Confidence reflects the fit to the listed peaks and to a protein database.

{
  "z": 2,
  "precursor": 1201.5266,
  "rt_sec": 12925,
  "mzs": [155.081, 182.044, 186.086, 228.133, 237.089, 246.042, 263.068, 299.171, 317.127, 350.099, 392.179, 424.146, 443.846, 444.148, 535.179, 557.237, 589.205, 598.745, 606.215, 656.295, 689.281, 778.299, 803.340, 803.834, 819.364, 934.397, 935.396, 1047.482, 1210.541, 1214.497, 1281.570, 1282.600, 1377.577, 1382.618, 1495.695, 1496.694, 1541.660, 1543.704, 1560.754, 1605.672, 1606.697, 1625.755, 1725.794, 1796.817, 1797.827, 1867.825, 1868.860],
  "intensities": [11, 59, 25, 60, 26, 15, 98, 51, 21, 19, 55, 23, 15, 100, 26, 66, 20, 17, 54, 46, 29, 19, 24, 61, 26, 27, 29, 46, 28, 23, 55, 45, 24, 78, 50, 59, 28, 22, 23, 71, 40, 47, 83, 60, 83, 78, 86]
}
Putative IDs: no peptide assigned
Neutral mass: 2401.039 Da

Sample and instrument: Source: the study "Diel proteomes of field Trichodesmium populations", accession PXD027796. The proteins underwent trypsin digestion. These spectra were measured on Q Exactive HF.